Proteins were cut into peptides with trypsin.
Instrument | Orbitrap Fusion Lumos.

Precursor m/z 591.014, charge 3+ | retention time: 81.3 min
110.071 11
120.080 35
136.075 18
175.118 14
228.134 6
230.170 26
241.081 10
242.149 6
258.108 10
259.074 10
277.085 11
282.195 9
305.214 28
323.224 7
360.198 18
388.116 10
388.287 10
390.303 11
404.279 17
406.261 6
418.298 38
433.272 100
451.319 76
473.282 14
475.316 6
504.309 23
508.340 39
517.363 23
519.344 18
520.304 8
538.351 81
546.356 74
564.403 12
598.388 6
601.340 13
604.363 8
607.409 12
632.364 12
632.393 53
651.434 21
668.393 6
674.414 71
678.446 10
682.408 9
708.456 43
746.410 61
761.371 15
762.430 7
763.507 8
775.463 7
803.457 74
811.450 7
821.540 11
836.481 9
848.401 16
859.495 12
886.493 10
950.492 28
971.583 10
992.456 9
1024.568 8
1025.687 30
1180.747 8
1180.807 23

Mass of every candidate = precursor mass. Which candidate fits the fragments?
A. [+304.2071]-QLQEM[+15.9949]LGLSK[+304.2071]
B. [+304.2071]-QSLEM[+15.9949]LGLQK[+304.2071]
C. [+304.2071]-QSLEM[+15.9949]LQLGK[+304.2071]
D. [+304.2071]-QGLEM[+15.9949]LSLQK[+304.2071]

A, namely [+304.2071]-QLQEM[+15.9949]LGLSK[+304.2071]. Matching the b and y ions to the spectrum gives 10 for A, 4 for B, 5 for C and 3 for D.

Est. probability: 0.99
Fragment ions:
- 451.319: y(1)
- 538.351: y(2)
- 651.434: y(3)
- 708.456: y(4)
- 821.540: y(5)
- 433.272: b(1)
- 546.356: b(2)
- 674.414: b(3)
- 803.457: b(4)
- 950.492: b(5)
- 886.493: b(5)-CH4SO
- 775.463: a(4)
- 242.149: internal-LQ
- 258.108: internal-QE
- 259.074: internal-EM[+15.9949]-H2O
- 277.085: internal-EM[+15.9949]
- 305.214: whole tag